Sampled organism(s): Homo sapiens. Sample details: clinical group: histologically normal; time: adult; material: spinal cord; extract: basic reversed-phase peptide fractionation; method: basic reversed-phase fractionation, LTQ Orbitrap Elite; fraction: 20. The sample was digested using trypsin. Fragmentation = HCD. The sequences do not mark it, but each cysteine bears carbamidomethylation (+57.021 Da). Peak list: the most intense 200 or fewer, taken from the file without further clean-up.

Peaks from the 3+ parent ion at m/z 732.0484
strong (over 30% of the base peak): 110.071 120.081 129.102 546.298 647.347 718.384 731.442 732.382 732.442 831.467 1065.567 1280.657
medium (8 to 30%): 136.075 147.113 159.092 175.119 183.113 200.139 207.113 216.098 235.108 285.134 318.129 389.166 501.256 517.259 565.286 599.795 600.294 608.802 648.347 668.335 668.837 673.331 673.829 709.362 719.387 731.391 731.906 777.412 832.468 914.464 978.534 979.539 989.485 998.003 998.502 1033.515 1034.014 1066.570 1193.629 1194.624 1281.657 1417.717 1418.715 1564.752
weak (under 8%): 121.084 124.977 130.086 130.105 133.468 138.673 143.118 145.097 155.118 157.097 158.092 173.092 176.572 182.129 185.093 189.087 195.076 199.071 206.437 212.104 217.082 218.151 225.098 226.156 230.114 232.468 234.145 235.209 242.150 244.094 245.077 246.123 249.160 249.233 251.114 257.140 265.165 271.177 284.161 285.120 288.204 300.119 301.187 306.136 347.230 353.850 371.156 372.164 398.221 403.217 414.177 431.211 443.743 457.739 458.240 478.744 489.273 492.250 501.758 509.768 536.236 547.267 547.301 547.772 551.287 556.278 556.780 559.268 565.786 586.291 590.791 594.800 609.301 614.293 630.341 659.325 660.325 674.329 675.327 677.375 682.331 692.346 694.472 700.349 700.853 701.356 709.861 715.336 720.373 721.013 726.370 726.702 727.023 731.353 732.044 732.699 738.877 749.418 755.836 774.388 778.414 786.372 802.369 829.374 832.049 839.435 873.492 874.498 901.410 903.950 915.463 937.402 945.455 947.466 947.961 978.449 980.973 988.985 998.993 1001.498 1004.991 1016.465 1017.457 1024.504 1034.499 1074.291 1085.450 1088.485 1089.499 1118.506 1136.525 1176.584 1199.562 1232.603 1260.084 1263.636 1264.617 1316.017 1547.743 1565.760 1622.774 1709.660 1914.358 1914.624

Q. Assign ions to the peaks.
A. 175.12 [y1 +R] | 288.20 [y2 +L] | 489.27 [y4 +SN] | 546.30 [y5 +G] | 647.35 [y6 +T] | 718.38 [y7 +A] | 831.47 [y8 +L] | 978.53 [y9 +F] | 1065.57 [y10 +S] | 1193.63 [y11 +Q] | 1280.66 [y12 +S] | 1417.72 [y13 +H] | 709.36 [y13^2+] | 839.44 [y15^2+ +IF] | 903.95 [y16^2+ +E] | 947.47 [y17^2+ +S] | 998.00 [y18^2+ +T] | 1033.52 [y19^2+ +A] | 200.14 [b2 +KA] | 301.19 [b3 +T] | 517.26 [b5 +SE] | 630.34 [b6 +I] | 777.41 [b7 +F] | 914.46 [b8 +H] | 457.74 [b8^2+] | 1001.50 [b9 +S] | 501.26 [b9^2+] | 565.29 [b10^2+ +Q] | 608.80 [b11^2+ +S] | 682.33 [b12^2+ +F] | 738.88 [b13^2+ +L] | 774.39 [b14^2+ +A] | 158.09 [y1-NH3] | 271.18 [y2-NH3] | 701.36 [y7-NH3] | 1263.64 [y12-NH3] | 700.35 [y13-H2O^2+] | 1547.74 [y14-NH3] | 988.99 [y18-H2O^2+] | 989.49 [y18-NH3^2+] | 1024.50 [y19-H2O^2+] | 182.13 [b2-H2O] | 183.11 [b2-NH3] | 284.16 [b3-NH3] | 492.25 [b9-H2O^2+] | 556.28 [b10-H2O^2+] | 1199.56 [b11-NH3] | 599.80 [b11-H2O^2+] | 673.33 [b12-H2O^2+] | 945.46 [b18-NH3^2+] | 749.42 [a7] | 726.37 [parent-NH3^3+] | 732.04 [parent^3+] | 145.10 [AT-CO internal] | 173.09 [AT internal] | 189.09 [TS internal] | 199.07 [SE-H2O internal] | 207.11 [SF-CO internal] | 212.10 [ATG-H2O internal] | 216.10 [SQ internal] | 217.08 [SE internal] | 225.10 [HS internal] | 230.11 [ATG internal] | 235.11 [SF internal] | 257.14 [FH-CO internal] | 285.13 [FH internal] | 300.12 [TSE-H2O internal] | 318.13 [TSE internal] | 372.16 [FHS internal] | 389.17 [ATSE internal] | 398.22 [IFH internal] | 431.21 [TSEI internal] | 110.07 [immonium H] | 120.08 [immonium F] | 121.08 [immonium F M+1] | 501.76 [b9^2+ M+1] | 547.30 [y5 M+1] | 556.78 [b10-H2O^2+ M+1] | 565.79 [b10^2+ M+1] | 600.29 [b11-H2O^2+ M+1] | 609.30 [b11^2+ M+1] | 648.35 [y6 M+1] | 673.83 [b12-H2O^2+ M+1] | 674.33 [b12-H2O^2+ M+2] | 700.85 [y13-H2O^2+ M+1] | 709.86 [y13^2+ M+1] | 719.39 [y7 M+1] | 726.70 [parent-NH3^3+ M+1] | 778.41 [b7 M+1] | 832.47 [y8 M+1] | 915.46 [b8 M+1] | 947.96 [y17^2+ M+1] | 979.54 [y9 M+1] | 998.50 [y18^2+ M+1] | 1034.01 [y19^2+ M+1] | 1066.57 [y10 M+1] | 1194.62 [y11 M+1] | 1281.66 [y12 M+1] | 1418.72 [y13 M+1]

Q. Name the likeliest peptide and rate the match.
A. KATSEIFHSQSFLATGSNLR (very strong)

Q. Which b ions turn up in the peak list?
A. b2, b3, b5, b6, b7, b8, b9, b10, b11, b12, b13 and b14.

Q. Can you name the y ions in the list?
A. y1, y2, y4, y5, y6, y7, y8, y9, y10, y11, y12, y13, y15, y16, y17, y18 and y19.